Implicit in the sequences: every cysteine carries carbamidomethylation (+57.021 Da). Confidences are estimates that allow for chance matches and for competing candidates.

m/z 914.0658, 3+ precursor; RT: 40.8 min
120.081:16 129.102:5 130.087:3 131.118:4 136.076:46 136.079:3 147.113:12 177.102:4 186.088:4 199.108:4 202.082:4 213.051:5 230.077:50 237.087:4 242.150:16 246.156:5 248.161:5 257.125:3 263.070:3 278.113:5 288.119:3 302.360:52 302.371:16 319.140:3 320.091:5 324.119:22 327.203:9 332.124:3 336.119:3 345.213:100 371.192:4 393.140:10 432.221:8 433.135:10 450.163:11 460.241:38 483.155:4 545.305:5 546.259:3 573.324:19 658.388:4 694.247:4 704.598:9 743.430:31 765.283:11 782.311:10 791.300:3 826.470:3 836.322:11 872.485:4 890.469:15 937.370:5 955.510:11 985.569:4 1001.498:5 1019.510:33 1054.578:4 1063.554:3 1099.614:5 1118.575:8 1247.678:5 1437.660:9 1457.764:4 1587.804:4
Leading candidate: DNYGFNAATGEYGDM[Oxidation]VEM[Oxidation]GILDPTK (confidence 0.99)
PTMs: oxidation on M15 and oxidation on M18
Molecular formula: C117H174N28O44S2
Calculated mass: 2739.1680 Da
Intensity explained: 74%
Bond coverage: 14 of 24
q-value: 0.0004
Observed mass: 2739.176 Da
Stretches of unproven order: D1-N2, F5-A7, A8-Y12, G13-M15, G19-I20
Fragment assignments:
m/z 120.081: imm F
m/z 129.102: y1-H2O
m/z 130.087: y1-NH3
m/z 136.076: imm Y
m/z 147.113: y1
m/z 186.088: internal-NA
m/z 199.108: internal-PT
m/z 202.082: a2
m/z 213.051: b2-NH3
m/z 230.077: b2
m/z 248.161: y2
m/z 257.125: internal-NAA
m/z 263.070: internal-DM[Oxidation]
m/z 278.113: internal-NY
m/z 288.119: internal-TGE
m/z 319.140: internal-GFN
m/z 320.091: internal-GDM[Oxidation]
m/z 327.203: y3-H2O
m/z 336.119: internal-YGD
m/z 345.213: y3
m/z 393.140: b3
m/z 433.135: b4-NH3
m/z 450.163: b4
m/z 460.241: y4
m/z 483.155: internal-YGDM[Oxidation]
m/z 573.324: y5
m/z 694.247: b6-NH3
m/z 743.430: y7
m/z 765.283: b7-NH3
m/z 782.311: b7
m/z 826.470: y8-CH4SO
m/z 836.322: b8-NH3
m/z 890.469: y8
m/z 937.370: b9-NH3
m/z 955.510: y9-CH4SO
m/z 1001.498: y9-H2O
m/z 1019.510: y9
m/z 1054.578: y10-CH4SO
m/z 1118.575: y10
m/z 1437.660: y13

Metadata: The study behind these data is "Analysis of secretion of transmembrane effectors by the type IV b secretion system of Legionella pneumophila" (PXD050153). Source species: Legionella pneumophila. Cleaved with trypsin. The peptide ions were fragmented by HCD; the mass spectrometer was Q Exactive.